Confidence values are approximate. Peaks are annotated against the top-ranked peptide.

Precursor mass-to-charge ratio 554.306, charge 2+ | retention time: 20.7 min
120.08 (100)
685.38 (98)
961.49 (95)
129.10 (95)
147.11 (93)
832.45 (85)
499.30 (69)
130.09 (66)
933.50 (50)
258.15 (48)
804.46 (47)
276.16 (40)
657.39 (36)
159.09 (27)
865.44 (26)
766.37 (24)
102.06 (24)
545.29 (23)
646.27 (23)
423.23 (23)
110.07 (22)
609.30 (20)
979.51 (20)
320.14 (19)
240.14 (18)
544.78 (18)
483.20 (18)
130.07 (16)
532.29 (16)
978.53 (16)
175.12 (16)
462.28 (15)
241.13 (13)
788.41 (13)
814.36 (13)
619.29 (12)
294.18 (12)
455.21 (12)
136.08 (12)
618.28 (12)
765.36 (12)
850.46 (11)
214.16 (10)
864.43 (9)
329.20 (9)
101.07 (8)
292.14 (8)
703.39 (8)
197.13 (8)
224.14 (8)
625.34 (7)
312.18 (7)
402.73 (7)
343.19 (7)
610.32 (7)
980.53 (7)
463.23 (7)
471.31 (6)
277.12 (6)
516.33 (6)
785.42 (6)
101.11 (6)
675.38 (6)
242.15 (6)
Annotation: y1 at 147.11; y2 at 276.16; y3 at 423.23; y4 at 609.30; y6 at 850.46; b4 at 499.30; b5 at 685.38; b5²⁺ at 343.19; b6 at 832.45; b7 at 961.49; y1-H2O at 129.10; y1-NH3 at 130.09; y2-H2O at 258.15; b2-NH3 at 241.13; a5 at 657.39; a6 at 804.46; a7 at 933.50; internal-LQ-CO at 214.16; internal-LQ at 242.15; internal-FE at 277.12; Q immonium at 101.07; K immonium at 101.11; E immonium at 102.06; F immonium at 120.08; W immonium at 159.09
Sequences that fit:
1. TRLQWFEK	secure, 99%
Modified residues: none; Calculated monoisotopic mass: 1106.5873 Da; Bonds covered: 5 of 7; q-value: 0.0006; Protein: uroporphyrinogen-III C-methyltransferase (DEACI_2418, A0A8S0X5L2); Position in protein: 242-249; Taxon: Acididesulfobacillus acetoxydans

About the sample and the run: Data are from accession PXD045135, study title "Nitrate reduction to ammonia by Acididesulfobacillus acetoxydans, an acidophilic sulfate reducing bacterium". Species: Acididesulfobacillus acetoxydans. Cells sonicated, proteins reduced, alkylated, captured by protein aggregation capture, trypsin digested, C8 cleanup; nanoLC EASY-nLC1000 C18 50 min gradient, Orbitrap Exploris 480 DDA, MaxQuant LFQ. The sample: strain: DSM 29876; material: cells; medium: anoxic basal medium with glycerol and yeast extract; time: mid-exponential phase; treatment: nitrate as electron acceptor (20 mM nitrate). The protein sample was treated with trypsin for digestion. Mass spectrometer Orbitrap Exploris 480, fragmentation HCD.